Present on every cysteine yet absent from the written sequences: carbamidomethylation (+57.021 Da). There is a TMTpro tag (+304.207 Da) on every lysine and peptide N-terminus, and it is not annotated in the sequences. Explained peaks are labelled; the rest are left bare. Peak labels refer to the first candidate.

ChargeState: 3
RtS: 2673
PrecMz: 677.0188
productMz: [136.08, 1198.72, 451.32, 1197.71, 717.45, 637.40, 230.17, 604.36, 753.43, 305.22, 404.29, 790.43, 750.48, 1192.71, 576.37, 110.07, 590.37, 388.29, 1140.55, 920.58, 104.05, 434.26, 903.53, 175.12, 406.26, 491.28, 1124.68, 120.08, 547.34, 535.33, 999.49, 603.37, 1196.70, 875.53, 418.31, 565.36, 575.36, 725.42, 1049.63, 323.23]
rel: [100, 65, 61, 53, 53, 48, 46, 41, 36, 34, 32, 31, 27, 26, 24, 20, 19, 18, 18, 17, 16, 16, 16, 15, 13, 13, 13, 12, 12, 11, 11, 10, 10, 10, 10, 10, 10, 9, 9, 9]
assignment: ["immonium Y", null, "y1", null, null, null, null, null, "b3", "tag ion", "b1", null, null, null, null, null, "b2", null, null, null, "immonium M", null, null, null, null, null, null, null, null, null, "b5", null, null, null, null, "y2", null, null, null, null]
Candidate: VWYMDSYTNNK
Chance of being right: 0.99
Formula: C80[13C]14H139N17[15N]4O26S | Calculated monoisotopic mass: 2028.0272 Da | Precursor error: +3.6 ppm | Matched intensity: 32% | Residues whose order the peaks leave open: M4-D5, S6-N9

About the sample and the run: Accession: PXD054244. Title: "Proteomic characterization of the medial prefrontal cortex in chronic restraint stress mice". Organism of origin: Mus musculus. Chronic restraint stress was used to model depression in mice, and proteins of the medial prefrontal cortex were compared between stressed and control mice by TMT-labelled quantitative proteomics. Differential proteins were analysed for functional enrichment, pointing to synaptic function, autophagy and Wnt2b/beta-catenin signalling. Conditions of this sample: material: medial prefrontal cortex. Digestion enzyme: trypsin. The measurements were made on Orbitrap Fusion Lumos.